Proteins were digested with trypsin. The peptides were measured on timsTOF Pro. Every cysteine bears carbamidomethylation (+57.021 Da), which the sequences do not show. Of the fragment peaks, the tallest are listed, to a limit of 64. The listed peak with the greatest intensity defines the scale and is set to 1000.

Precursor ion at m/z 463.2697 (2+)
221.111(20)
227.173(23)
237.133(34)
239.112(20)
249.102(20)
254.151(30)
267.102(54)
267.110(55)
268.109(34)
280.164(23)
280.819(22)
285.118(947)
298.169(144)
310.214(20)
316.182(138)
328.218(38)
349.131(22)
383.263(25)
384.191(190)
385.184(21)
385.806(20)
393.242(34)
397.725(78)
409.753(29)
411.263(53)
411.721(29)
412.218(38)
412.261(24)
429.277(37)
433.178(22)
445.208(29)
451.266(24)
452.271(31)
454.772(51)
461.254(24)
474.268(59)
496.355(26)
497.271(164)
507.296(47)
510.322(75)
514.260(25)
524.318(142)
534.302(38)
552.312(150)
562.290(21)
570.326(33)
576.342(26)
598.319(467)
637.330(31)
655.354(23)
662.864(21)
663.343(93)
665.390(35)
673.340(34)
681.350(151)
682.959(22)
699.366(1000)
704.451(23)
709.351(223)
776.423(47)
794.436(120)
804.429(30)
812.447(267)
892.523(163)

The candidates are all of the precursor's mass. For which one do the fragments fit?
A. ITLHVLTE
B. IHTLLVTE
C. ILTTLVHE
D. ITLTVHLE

ILTTLVHE, listed as C.

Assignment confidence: high
Peak assignments: y2 at 285.118, y3 at 384.191, y4 at 497.271, y5 at 598.319, y6 at 699.366, y7 at 812.447, b2 at 227.173, b3 at 328.218, b4 at 429.277, y2-18 at 267.110, y6-18 at 681.350, y7-18 at 794.436, y7-18(2+) at 397.725, b3-18 at 310.214, b4-18 at 411.263, internal VH at 237.133, internal TLVH at 451.266